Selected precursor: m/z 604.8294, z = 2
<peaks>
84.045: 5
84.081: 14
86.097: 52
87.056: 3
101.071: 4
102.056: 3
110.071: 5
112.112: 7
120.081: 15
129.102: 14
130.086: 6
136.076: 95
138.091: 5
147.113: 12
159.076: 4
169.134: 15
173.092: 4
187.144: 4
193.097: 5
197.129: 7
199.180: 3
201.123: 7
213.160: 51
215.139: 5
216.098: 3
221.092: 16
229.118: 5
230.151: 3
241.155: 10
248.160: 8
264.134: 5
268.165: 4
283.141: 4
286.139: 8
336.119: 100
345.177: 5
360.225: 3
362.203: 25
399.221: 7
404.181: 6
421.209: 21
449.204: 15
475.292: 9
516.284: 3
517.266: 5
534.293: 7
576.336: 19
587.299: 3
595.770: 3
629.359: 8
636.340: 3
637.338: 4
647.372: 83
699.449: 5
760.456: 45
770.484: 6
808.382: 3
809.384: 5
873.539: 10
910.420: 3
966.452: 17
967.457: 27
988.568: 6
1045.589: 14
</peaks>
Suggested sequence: YGDLIATINTK - firm, 99%
Calculated monoisotopic mass: 1207.6449 Da
Error: -0.5 ppm
Bonds covered: 10 of 10
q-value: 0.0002
Protein match: TonB-linked outer membrane protein, SusC/RagA family (SAMN05444388_10228, A0A1M5IBV6)
Protein positions: 503-513
Species: Flavobacterium johnsoniae
Residues whose order the peaks leave open: none
Annotation:
ion	m/z
b3	336.119
immonium Y	136.076
y6	647.372
immonium L/I	86.097
y7	760.456
y3	362.203
a4	421.209
y5	576.336
b2	221.092
b4	449.204
y1-18	129.102
y10	1045.589
immonium K-17	84.081
y1	147.113
y8	873.539
y4	475.292
y6-18	629.359
y2	248.160
internal GDL	286.139
internal DL-28	201.123
internal TI-18	197.129
y1-17	130.086
y9	988.568
y3-17	345.177
a2	193.097
internal DL	229.118
internal TI	215.139
internal TI-28	187.144
internal AT	173.092
immonium N	87.056
internal NT	216.098
y2-18	230.151

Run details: The sample was obtained from Flavobacterium johnsoniae. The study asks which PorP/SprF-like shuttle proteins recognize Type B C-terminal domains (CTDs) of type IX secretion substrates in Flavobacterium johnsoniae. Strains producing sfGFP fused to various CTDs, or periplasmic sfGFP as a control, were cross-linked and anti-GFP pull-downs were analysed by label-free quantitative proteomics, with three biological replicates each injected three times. Digestion enzyme: trypsin. MS used: Q Exactive Plus. Note that fragments of known charge are reported as if singly charged.